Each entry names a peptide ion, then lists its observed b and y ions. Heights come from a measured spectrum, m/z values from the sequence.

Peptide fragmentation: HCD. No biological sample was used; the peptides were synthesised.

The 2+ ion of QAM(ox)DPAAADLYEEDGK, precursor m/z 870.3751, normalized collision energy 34
147.113 100 y1
200.103 31 b2
204.134 15 y2
319.161 35 y3
448.204 26 y4
462.165 77 b4

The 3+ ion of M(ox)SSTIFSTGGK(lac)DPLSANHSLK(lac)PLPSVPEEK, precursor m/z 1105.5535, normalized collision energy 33
147.113 40 y1
235.075 44 b2
276.155 37 y2
502.251 100 y4
601.319 13 y5
688.351 29 y6
785.404 63 y7
995.541 30 y9
1222.637 14 y22^2

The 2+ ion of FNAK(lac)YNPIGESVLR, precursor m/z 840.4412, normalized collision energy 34
175.119 45 y1
262.119 43 b2
288.203 34 y2
333.156 28 b3
435.756 3 y8^2
474.303 15 y4
533.272 10 b4
603.346 4 y5
660.367 30 y6
696.335 4 b5
773.452 6 y7
870.504 100 y8
984.547 64 y9
1147.611 79 y10
1347.727 19 y11
1418.764 19 y12

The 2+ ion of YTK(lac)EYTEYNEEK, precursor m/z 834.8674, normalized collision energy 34
147.113 22 y1
265.118 21 b2
276.155 20 y2
405.198 15 y3
465.234 19 b3
519.241 25 y4
594.277 13 b4
682.304 53 y5
811.347 34 y6
912.395 56 y7
1075.458 100 y8
1204.500 78 y9
1404.617 29 y10
1505.664 6 y11